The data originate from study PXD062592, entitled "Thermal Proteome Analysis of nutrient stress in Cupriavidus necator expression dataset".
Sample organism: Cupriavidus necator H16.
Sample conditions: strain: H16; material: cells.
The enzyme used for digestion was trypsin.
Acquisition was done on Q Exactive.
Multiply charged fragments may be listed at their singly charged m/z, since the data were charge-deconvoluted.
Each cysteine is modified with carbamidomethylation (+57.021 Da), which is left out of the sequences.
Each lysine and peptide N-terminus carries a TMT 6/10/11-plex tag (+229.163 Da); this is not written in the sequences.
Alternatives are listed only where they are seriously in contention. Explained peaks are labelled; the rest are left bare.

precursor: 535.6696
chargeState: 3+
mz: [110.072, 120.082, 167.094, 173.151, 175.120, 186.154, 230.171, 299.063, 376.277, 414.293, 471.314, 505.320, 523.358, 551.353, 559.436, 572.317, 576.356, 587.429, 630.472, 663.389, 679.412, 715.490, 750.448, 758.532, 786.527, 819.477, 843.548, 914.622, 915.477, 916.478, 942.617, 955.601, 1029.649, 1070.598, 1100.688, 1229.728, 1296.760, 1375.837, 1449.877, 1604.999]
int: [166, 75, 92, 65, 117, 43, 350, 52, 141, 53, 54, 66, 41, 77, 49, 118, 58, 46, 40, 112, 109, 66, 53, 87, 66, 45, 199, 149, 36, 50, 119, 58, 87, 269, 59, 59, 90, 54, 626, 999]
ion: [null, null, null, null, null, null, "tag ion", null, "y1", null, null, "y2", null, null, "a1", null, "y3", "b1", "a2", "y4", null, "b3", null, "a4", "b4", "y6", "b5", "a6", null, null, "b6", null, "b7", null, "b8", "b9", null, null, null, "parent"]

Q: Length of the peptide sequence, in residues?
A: It has 10 residues.

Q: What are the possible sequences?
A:
1. KAGAGVSAEK, 0.99

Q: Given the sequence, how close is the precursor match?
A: Computed m/z 535.6695, giving +0.2 ppm error.

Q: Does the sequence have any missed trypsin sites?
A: 1 altogether: after K1.

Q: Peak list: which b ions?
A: b1, b3, b4, b5, b6, b7, b8 and b9.

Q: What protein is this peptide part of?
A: Protein RecA (recA, Q0KE78), residues 5 to 14.